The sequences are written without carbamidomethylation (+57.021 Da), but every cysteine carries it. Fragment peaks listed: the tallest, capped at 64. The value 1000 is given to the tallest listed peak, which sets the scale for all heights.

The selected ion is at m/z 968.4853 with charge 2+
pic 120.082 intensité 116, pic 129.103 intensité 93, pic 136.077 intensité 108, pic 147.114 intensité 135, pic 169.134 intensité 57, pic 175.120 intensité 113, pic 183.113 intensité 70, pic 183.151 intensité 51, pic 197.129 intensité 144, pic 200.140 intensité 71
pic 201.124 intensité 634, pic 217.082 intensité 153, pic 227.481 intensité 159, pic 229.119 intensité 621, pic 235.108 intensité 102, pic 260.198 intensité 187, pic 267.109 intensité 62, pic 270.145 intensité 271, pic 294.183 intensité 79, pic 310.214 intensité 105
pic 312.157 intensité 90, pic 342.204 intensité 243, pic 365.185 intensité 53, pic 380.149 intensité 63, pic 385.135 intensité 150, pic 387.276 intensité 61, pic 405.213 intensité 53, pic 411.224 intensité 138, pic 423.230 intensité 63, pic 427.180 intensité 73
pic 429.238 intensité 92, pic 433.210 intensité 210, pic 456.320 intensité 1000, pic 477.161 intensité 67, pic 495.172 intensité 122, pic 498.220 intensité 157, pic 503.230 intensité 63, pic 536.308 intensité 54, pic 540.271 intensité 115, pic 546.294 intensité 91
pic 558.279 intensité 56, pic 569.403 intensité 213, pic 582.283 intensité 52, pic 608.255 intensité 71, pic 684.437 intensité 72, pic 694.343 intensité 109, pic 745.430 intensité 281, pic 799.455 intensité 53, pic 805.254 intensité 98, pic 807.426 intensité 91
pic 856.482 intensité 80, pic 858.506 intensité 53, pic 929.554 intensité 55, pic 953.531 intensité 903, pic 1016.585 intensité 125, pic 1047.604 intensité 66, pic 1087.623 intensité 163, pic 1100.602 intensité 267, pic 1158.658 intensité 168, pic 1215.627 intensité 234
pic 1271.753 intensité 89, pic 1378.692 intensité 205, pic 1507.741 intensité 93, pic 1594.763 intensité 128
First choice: DLLSEYDFPGDDIPVIK [0.99]
Modified residues: none
Elemental formula: C89H134N18O30
Calculated mass: 1934.9513 Da
Mass error: +2.4 ppm
Explained intensity: 67%
Bond coverage: 14 of 16
Ions assigned:
  456.320 y4+
  953.531 y9+
  201.124 a2+
  229.119 b2+
  1100.602 y10+
  342.204 b3+
  1215.627 y11+
  569.403 y5+
  1378.692 y12+
  260.198 y2+
  498.220 int PGDDI
  217.082 int SE
  385.135 int PGDD
  197.129 int PV
  411.224 b4-H2O+
  147.114 y1+
  1594.763 y14+
  495.172 int SEYD
  120.082 imm. F
  540.271 b5-H2O+
  136.077 imm. Y
  310.214 int IPV
  1507.741 y13+
  129.103 y1-H2O+
  429.238 b4+
  856.482 y8+
  684.437 y6+
  380.149 int SEY
  169.134 int PV-CO
  558.279 b5+
  799.455 y7+

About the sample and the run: The digesting enzyme was trypsin. Setup: Q Exactive HF, HCD.